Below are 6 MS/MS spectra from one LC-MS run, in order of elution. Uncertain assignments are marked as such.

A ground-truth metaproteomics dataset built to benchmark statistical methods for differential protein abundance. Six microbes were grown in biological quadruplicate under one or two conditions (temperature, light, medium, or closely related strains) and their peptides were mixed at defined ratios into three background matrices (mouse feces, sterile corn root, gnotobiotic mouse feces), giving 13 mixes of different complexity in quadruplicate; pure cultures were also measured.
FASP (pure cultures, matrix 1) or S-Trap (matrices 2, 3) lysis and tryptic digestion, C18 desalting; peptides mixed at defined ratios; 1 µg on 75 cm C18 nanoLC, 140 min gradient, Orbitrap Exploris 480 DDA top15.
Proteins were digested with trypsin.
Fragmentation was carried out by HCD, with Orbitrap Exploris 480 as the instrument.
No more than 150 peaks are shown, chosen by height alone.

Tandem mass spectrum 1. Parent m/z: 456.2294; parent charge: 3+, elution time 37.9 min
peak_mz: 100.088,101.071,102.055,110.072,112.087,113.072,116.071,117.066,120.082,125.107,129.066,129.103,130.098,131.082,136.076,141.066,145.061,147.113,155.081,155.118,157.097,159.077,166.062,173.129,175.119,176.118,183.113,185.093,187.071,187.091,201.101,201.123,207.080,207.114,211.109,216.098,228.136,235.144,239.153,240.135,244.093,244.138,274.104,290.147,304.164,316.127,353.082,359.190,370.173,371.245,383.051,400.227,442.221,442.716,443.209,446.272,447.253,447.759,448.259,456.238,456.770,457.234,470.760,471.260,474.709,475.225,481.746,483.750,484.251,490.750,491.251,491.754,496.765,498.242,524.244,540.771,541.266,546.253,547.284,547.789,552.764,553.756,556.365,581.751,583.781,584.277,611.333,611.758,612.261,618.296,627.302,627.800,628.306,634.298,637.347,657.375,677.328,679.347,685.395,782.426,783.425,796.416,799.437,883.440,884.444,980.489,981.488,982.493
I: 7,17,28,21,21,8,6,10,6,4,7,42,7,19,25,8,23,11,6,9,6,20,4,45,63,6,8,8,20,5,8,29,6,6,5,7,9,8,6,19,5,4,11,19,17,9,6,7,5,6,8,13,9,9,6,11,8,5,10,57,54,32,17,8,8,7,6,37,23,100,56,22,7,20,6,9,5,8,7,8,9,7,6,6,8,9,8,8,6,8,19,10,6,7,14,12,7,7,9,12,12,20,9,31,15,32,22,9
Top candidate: LSGEPSGQLH[Carbamidomethyl]ER
P(correct): 0.75
Alternatives: n/a
Assigned peaks: 175.119: y1; 304.164: y2; 498.242: y3; 611.333: y4; 796.416: y6; 883.440: y7; 442.221: y7++; 980.489: y8; 490.750: y8++; 583.781: y10++; 627.302: y11++; 201.123: b2; 481.746: y8-H2O++; 618.296: y11-H2O++; 183.113: b2-H2O; 240.135: b3-H2O; 173.129: a2; 274.104: internal SGE; 370.173: internal PSGQ; 101.071: Q immonium; 102.055: E immonium; 110.072: H immonium; 112.087: R-NH3 immonium; 491.251: y8++ iso1; 491.754: y8++ iso2; 584.277: y10++ iso1; 627.800: y11++ iso1; 628.306: y11++ iso2; 884.444: y7 iso1; 981.488: y8 iso1; 982.493: y8 iso2

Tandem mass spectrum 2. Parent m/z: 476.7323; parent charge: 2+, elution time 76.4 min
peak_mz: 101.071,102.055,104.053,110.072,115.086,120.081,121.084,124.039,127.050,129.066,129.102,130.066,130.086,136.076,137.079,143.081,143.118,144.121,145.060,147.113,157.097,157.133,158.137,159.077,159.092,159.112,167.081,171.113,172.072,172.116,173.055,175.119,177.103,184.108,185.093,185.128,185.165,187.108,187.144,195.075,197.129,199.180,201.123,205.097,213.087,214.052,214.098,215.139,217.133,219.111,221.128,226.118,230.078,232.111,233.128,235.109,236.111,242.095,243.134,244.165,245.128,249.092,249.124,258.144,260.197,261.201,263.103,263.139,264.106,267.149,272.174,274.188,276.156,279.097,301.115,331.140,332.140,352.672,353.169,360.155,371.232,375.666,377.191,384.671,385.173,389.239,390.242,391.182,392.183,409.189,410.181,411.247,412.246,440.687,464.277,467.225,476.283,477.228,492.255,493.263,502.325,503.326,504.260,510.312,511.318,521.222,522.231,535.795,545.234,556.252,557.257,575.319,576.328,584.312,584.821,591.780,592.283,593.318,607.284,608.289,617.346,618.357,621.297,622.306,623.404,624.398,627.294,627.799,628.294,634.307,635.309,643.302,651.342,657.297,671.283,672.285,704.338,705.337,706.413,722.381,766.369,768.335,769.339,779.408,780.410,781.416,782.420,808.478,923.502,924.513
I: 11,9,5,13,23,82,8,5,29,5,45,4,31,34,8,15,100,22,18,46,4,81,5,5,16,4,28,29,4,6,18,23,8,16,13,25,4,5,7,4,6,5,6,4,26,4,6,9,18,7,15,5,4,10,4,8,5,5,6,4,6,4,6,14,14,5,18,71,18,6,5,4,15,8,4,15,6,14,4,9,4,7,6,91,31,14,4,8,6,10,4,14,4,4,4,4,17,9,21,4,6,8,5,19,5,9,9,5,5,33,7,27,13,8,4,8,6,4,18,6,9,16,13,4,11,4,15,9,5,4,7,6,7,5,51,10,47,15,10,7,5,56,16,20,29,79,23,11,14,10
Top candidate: GDGFWIEK isolated at M+1
P(correct): 0.95
Alternatives: n/a
Chemical formula: C45H62N10O13 | Bonds covered: 6 of 7
Assigned peaks: 147.113: y1; 276.156: y2; 389.239: y3; 575.319: y4; 722.381: y5; 779.408: y6; 173.055: b2; 230.078: b3; 129.102: y1-H2O; 130.086: y1-NH3; 258.144: y2-H2O; 371.232: y3-H2O; 145.060: a2; 467.225: parent-H2O++; 102.055: E immonium; 120.081: F immonium; 159.092: W immonium; 121.084: F immonium iso1; 390.242: y3 iso1; 780.410: y6 iso1

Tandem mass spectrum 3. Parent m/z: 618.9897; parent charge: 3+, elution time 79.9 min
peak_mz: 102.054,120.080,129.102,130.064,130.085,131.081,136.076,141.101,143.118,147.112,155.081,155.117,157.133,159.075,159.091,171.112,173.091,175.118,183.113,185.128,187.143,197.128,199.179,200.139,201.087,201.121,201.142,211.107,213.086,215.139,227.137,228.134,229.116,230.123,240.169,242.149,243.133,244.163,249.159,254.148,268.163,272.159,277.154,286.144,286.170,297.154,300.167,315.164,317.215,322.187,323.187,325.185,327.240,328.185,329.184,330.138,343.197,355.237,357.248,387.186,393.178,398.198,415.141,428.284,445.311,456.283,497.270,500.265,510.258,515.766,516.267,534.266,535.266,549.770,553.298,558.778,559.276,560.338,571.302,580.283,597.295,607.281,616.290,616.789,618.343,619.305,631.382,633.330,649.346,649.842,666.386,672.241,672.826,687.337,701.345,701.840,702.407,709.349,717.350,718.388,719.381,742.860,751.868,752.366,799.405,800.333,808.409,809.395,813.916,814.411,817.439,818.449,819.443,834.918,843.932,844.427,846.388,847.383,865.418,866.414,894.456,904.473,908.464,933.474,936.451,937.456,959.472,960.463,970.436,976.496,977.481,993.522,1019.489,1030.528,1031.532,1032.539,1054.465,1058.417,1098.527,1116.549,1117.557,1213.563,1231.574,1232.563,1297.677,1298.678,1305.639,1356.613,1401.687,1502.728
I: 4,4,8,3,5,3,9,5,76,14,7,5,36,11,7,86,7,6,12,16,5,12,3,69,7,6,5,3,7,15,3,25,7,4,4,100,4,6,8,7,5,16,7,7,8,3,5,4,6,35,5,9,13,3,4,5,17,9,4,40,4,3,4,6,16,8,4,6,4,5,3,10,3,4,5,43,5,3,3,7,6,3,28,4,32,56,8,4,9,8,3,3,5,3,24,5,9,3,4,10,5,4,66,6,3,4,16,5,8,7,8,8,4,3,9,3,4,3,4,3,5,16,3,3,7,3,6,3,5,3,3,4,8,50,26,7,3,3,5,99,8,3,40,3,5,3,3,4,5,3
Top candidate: NLSAGNPGIPDGKVPDFR isolated at M+1
P(correct): 0.80
Alternatives: n/a
Assigned peaks: 175.118: y1; 322.187: y2; 534.266: y4; 633.330: y5; 933.474: y8; 1030.528: y9; 515.766: y9++; 1297.677: y12; 649.346: y12++; 813.916: y16++; 228.134: b2; 315.164: b3; 211.107: b2-NH3; 297.154: b3-H2O; 200.139: a2; 120.080: F immonium; 201.142: a2 iso1; 323.187: y2 iso1; 516.267: y9++ iso1; 535.266: y4 iso1; 649.842: y12++ iso1; 814.411: y16++ iso1; 1031.532: y9 iso1; 1032.539: y9 iso2; 1298.678: y12 iso1

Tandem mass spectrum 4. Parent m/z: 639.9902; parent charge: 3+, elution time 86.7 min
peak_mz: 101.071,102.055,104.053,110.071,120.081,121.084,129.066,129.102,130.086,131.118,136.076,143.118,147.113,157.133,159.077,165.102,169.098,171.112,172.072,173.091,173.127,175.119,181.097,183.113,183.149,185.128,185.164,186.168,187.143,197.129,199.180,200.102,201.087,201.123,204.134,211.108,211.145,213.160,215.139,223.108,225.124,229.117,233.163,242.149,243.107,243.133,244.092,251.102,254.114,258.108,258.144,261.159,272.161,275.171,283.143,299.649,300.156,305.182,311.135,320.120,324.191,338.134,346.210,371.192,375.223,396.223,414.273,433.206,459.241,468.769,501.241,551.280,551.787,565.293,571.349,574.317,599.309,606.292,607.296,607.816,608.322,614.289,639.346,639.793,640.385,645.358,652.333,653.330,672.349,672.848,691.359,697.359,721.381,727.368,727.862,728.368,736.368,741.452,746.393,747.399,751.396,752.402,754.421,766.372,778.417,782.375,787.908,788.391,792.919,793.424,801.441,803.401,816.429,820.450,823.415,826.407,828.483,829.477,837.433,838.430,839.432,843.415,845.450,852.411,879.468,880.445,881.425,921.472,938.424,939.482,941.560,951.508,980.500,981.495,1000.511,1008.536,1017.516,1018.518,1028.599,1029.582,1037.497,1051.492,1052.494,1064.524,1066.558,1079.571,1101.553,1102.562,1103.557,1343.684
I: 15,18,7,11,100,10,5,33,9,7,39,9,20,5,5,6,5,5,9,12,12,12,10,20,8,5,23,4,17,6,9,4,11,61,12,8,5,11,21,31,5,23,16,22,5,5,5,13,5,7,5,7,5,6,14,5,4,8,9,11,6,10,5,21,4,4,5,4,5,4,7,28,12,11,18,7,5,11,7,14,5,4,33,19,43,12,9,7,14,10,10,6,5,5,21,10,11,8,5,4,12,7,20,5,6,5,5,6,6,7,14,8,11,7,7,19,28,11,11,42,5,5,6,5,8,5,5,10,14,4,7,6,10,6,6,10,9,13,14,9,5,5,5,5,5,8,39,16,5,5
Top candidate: GGAKYEPITYGEYIDLK isolated at M+1
P(correct): 0.60
Alternatives: n/a
Assigned peaks: 147.113: y1; 375.223: y3; 837.433: y7; 1000.511: y8; 1101.553: y9; 551.280: y9++; 607.816: y10++; 606.292: b6; 816.429: b8; 459.241: b9++; 129.102: y1-H2O; 130.086: y1-NH3; 599.309: y10-NH3++; 921.472: y16-H2O++; 102.055: E immonium; 136.076: Y immonium; 607.296: b6 iso1; 608.322: y10++ iso1; 838.430: y7 iso1; 839.432: y7 iso2; 1102.562: y9 iso1; 1103.557: y9 iso2

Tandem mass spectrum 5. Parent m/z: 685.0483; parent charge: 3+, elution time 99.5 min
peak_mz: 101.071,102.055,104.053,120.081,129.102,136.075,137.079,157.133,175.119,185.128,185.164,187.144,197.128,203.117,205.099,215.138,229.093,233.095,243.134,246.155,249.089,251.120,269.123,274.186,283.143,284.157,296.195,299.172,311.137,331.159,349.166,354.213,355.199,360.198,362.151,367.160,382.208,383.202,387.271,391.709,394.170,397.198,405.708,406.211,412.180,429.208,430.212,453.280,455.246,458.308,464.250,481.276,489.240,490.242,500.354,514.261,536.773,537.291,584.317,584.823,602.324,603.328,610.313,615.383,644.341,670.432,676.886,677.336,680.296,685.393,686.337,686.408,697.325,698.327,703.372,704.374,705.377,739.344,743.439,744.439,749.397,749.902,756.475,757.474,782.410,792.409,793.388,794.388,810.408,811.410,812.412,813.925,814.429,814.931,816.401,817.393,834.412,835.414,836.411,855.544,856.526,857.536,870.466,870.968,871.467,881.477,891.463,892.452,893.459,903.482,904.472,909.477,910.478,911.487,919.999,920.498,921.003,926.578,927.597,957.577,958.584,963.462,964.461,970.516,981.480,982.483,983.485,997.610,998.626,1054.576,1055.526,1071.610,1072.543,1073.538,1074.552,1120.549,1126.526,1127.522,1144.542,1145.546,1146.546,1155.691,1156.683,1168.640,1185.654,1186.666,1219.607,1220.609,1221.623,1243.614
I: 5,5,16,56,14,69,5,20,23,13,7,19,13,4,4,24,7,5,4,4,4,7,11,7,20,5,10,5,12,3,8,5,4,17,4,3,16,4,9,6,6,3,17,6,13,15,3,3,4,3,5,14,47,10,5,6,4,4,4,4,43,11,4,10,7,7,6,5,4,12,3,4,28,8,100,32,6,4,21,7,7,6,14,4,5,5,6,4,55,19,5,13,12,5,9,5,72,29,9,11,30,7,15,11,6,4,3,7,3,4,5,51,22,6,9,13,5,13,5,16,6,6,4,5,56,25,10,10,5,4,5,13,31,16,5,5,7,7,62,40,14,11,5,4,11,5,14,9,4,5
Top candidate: LTVIEN[Deamidated]GREEQLPLTLAR
P(correct): 0.65
Alternatives: n/a
Assigned peaks: 175.119: y1; 246.155: y2; 749.397: y13++; 813.925: y14++; 870.466: y15++; 919.999: y16++; 970.516: y17++; 215.138: b2; 197.128: b2-H2O; 296.195: b3-H2O; 187.144: a2; 101.071: Q immonium; 102.055: E immonium; 749.902: y13++ iso1; 814.429: y14++ iso1; 814.931: y14++ iso2; 870.968: y15++ iso1; 871.467: y15++ iso2; 920.498: y16++ iso1; 921.003: y16++ iso2

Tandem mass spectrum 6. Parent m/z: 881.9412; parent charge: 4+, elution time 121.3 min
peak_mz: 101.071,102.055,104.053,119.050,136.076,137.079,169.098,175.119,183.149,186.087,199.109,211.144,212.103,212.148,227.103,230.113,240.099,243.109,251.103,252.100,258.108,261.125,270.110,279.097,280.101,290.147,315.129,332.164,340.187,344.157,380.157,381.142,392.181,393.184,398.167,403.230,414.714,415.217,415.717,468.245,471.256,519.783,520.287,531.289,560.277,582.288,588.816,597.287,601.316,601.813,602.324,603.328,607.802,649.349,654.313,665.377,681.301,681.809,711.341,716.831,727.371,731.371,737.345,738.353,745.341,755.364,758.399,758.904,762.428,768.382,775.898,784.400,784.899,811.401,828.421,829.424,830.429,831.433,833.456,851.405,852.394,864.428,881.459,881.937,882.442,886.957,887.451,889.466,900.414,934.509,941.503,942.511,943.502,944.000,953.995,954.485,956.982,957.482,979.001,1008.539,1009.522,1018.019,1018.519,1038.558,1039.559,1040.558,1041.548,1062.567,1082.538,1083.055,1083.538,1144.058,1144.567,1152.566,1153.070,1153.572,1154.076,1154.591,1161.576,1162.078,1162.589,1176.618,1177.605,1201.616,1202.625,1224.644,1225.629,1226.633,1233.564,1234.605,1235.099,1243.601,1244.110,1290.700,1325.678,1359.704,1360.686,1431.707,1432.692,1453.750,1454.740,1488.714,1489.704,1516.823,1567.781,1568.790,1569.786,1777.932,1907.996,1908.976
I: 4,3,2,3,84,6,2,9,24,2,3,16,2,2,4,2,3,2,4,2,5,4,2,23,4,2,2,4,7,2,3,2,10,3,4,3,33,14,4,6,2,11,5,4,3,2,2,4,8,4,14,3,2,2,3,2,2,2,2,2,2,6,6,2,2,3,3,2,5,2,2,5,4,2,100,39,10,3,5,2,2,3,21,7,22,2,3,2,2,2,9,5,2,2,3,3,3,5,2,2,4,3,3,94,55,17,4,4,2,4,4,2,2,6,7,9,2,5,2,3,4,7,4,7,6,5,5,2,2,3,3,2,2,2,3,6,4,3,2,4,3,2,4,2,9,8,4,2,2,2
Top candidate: YDLPAPFHVLATQNPLEQEGTYPLPEAQLDR isolated at M+2
P(correct): 0.50
Alternatives: YDLPAPFHVLATQNPLEQ[Deamidated]EGTYPLPEAQLDR isolated at M+1, 0.45
Assigned peaks (top candidate): 175.119: y1; 290.147: y2; 403.230: y3; 531.289: y4; 602.324: y5; 731.371: y6; 828.421: y7; 414.714: y7++; 941.503: y8; 471.256: y8++; 1038.558: y9; 519.783: y9++; 1201.616: y10; 601.316: y10++; 1359.704: y12; 1488.714: y13; 279.097: b2; 392.181: b3; 560.277: b5; 1224.644: b11; 1325.678: b12; 1453.750: b13; 727.371: b13++; 1567.781: b14; 784.400: b14++; 1777.932: b16; 889.466: b16++; 953.995: b17++; 1018.019: b18++; 1082.538: b19++; 1161.576: b21++; 811.401: y7-NH3; 864.428: y15-H2O++; 775.898: b14-NH3++; 1152.566: b21-H2O++; 1234.605: b22-NH3++; 251.103: a2; 169.098: internal PA; 183.149: internal LP-CO; 199.109: internal PE-CO; 211.144: internal LP; 212.103: internal NP; 227.103: internal PE; 230.113: internal TQ; 240.099: internal EQ-H2O; 243.109: internal QN; 258.108: internal EQ; 261.125: internal YP; 315.129: internal QEG; 340.187: internal PLE; 344.157: internal TQN; 468.245: internal PLEQ; 597.287: internal PLEQE; 649.349: internal PAPFHV; 654.313: internal PLEQEG; 665.377: internal PFHVLA; 101.071: Q immonium; 102.055: E immonium; 136.076: Y immonium; 137.079: Y immonium iso1; 212.148: internal LP iso1; 280.101: b2 iso1; 393.184: b3 iso1; 415.217: y7++ iso1; 415.717: y7++ iso2; 520.287: y9++ iso1; 601.813: y10++ iso1; 603.328: y5 iso1; 784.899: b14++ iso1; 829.424: y7 iso1; 830.429: y7 iso2; 831.433: y7 iso3; 942.511: y8 iso1; 1018.519: b18++ iso1; 1039.559: y9 iso1; 1040.558: y9 iso2; 1153.070: b21-H2O++ iso1; 1153.572: b21-H2O++ iso2; 1154.076: b21-H2O++ iso3; 1162.078: b21++ iso1; 1162.589: b21++ iso2; 1202.625: y10 iso1; 1235.099: b22-NH3++ iso1; 1454.740: b13 iso1; 1568.790: b14 iso1; 1569.786: b14 iso2